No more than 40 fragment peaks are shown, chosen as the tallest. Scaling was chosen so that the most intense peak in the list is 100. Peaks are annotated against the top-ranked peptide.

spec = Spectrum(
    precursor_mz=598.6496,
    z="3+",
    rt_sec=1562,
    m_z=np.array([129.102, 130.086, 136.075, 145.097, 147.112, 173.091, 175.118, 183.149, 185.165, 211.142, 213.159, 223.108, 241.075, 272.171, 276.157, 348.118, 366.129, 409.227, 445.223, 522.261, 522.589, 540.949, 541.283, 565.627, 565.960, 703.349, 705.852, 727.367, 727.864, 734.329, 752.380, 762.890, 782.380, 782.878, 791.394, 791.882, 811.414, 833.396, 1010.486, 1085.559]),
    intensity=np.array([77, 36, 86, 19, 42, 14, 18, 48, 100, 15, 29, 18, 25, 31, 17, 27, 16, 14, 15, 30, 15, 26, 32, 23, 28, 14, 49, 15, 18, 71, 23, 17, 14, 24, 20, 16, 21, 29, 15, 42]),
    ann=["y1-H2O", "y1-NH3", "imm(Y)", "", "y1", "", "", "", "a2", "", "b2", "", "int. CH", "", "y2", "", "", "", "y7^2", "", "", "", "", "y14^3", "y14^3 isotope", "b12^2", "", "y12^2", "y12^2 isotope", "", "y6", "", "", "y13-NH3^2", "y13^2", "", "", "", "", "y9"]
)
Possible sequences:
  VLQCHKPVHAEYLEK [99%]
Mods: none
Formula: C81H128N22O22S
Precursor mass error: -1.4 ppm
Matched intensity: 53%
Bond coverage: 9 of 14
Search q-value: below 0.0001
Precursor neutral mass: 1792.927 Da
Order not shown by the fragments: C4-K6, P7-V8, A10-Y12

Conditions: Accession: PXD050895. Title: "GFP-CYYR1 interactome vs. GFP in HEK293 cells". Taxon: Homo sapiens. Conditions of this sample: strain: HEK293; material: cell lysate; extract: GFP-Trap affinity pull-down. Proteolysis: trypsin. The mass spectrometer used was Q Exactive HF-X, with HCD as the fragmentation method.